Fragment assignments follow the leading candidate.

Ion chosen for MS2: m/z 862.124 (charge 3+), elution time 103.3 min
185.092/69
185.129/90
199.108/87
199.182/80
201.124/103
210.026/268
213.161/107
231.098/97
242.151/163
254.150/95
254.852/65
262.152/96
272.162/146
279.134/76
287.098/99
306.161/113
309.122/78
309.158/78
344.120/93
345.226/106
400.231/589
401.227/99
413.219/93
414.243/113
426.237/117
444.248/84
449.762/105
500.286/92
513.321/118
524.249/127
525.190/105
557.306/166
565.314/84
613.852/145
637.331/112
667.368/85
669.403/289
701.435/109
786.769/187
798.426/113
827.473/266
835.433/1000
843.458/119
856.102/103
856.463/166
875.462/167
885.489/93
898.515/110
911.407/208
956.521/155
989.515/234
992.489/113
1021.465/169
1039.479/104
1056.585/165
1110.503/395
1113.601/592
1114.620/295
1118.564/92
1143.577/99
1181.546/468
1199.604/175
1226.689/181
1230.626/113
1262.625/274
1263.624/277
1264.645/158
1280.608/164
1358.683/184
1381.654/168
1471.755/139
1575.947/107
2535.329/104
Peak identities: 309.16: int(PGPG) | 400.23: y4 | 414.24: y8++ | 449.76: y9++ | 500.29: y10++ | 513.32: y5 | 524.25: int(PGPGSQ) | 557.31: y12++ | 613.85: y13++ | 786.77: y24+++ | 798.43: y17++ | 827.47: y8 | 835.43: b7 | 856.10: parent-H2O+++ | 875.46: y19++ | 898.52: y9 | 989.52: b9 | 1056.59: y11 | 1113.60: y12 | 1143.58: b11 | 1226.69: y13 | 1230.63: b12 | 1358.68: b13 | 1471.76: b14
Peptide candidates:
- [-17.0265]-QDPIRELPGPGSQLGGTAGEKLPAGR	high, 90%
PTMs: cyclisation to pyroglutamate on the N-terminus
Chemical formula: C111H182N34O37
Monoisotopic mass: 2583.3405 Da
Share of listed intensity explained: 43%
Backbone bonds with an ion: 13 of 25
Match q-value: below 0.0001
Precursor neutral mass: 2583.350 Da
Order not fixed by the main ion series: Q1-D2, P3-L7, P8-G9, P10-G11, G19-K21, P23-R26

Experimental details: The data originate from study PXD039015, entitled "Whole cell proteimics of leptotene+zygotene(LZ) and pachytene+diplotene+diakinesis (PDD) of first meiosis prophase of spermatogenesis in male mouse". The biological material was derived from Mus musculus. Digestion protease: trypsin. The mass spectrometer used was Q Exactive Plus, with HCD as the fragmentation method.